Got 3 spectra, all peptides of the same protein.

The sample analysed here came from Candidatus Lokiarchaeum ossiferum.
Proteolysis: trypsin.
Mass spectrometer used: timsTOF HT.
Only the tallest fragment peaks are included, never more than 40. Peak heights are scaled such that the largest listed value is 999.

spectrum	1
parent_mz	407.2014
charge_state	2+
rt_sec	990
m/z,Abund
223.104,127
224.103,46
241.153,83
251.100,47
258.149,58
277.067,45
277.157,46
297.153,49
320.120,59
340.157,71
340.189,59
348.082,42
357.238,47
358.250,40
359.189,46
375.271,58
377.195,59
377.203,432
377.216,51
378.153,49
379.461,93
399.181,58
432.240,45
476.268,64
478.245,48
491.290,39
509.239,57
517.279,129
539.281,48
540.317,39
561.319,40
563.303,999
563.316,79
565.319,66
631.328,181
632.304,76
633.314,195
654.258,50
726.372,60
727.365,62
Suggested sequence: SYSVTEK, very high, 98%
Annotation: 223.10 a2, 251.10 b2, 258.15 y2-H2O, 320.12 b3-H2O, 359.19 y3-H2O, 377.20 y3, 476.27 y4, 563.30 y5, 726.37 y6

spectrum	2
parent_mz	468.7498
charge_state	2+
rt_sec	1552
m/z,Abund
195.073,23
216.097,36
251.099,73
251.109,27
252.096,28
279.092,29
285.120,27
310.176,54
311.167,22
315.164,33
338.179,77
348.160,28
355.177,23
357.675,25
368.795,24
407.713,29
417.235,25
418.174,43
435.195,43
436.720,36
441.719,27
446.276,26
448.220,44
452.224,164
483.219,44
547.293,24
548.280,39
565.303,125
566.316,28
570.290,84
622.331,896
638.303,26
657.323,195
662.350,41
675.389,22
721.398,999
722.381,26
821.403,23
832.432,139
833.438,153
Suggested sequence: SQVGLNYR, very high, 99%
Annotation: 216.10 b2, 315.16 b3, 338.18 y2, 435.20 y3-NH3, 448.22 internal-GLNY, 452.22 y3, 547.29 y4-H2O, 548.28 y4-NH3, 565.30 y4, 622.33 y5, 721.40 y6, 832.43 y7-NH3

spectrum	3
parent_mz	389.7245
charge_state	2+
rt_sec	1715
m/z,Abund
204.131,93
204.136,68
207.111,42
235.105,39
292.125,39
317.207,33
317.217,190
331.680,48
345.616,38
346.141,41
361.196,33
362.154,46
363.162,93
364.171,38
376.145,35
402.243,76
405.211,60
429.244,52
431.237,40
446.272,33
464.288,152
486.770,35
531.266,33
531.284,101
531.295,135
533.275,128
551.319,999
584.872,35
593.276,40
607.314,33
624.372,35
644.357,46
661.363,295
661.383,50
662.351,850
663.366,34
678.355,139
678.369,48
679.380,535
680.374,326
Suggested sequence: VQSFLGK, very high, 99%
Annotation: 204.14 y2, 317.22 y3, 331.68 y6-NH3++, 405.21 internal-SFLG, 464.29 y4, 551.32 y5, 661.36 y6-H2O, 662.35 y6-NH3, 679.38 y6

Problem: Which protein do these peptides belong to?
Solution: Gelsolin-like domain-containing protein (NEF87_004184, A0ABY6HZA3).

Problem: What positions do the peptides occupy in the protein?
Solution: SQVGLNYR (67-74), SYSVTEK (202-208), VQSFLGK (209-215).

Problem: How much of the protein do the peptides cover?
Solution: Coverage = 22/259 residues = 8%.